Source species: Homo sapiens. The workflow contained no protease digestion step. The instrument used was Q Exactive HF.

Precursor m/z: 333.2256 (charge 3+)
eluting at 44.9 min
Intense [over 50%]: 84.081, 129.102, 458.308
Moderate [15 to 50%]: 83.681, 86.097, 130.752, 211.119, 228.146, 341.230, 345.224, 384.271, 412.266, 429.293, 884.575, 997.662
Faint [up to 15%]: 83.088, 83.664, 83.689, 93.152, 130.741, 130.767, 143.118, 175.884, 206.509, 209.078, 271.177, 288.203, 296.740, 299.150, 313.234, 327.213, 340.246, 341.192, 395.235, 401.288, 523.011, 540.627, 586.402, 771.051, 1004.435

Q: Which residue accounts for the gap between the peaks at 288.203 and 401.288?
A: The observed gap, 113.085, agrees with the residue mass of leucine or isoleucine (L/I), 113.084.

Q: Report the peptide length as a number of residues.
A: 9 residues.

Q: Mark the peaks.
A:
288.20 → y2+ +RL
401.29 → y3+ +L
458.31 → y4+ +G
586.40 → y5+ +K
228.15 → b2+ +AR
341.23 → b3+ +I
412.27 → b4+ +A
271.18 → y2-NH3+
211.12 → b2-NH3+
313.23 → a3+
384.27 → a4+
997.66 → p+
327.21 → internal GLR
84.08 → immonium K-NH3
86.10 → immonium L/I

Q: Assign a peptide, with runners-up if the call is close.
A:
* ARIAKGLRL [99%]

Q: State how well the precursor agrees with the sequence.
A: Calculated m/z: 333.2258; error: -0.7 ppm.

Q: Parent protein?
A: Large ribosomal subunit protein eL29 (RPL29, P47914), residues 110 to 118.

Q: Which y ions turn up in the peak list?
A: y2, y3, y4 and y5.